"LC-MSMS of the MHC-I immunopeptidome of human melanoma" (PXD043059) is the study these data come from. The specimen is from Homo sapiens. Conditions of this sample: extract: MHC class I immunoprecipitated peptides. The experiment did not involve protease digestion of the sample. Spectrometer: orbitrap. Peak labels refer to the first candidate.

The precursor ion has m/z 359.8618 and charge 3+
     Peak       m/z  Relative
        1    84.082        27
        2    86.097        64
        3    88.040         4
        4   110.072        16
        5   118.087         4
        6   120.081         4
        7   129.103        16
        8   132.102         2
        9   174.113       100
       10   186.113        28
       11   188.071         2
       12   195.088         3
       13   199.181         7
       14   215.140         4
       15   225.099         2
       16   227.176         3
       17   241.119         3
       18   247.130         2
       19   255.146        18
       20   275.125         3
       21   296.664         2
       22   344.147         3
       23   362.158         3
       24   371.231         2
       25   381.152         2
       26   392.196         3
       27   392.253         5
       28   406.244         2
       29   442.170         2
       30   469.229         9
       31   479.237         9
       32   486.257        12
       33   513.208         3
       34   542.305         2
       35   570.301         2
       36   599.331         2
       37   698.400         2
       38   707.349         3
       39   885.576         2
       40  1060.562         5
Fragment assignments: immonium K-NH3 (84.082) | immonium L/I (86.097) | immonium D (88.040) | immonium H (110.072) | y1 (118.087) | b2-NH3 (241.119) | y2 (255.146) | y5²⁺ (296.664) | internal-SHH-H2O (344.147) | internal-SHH (362.158) | b3 (371.231) | b4-NH3 (469.229) | y4 (479.237) | b4 (486.257) | y6 (707.349)
Top hit: KEIDISHHV
Match confidence: 85%
Other candidates: KELDLVSHH [15%]
Different peptides fit this precursor.
Mods: none
Formula: C47H76N14O15
Calculated mass: 1076.5615 Da
Explained intensity: 46%
Bond coverage: 5 of 8
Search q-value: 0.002
Taxon: Homo sapiens
Observed mass: 1076.564 Da
Residues the ladder does not order: K1-I3, S6-H7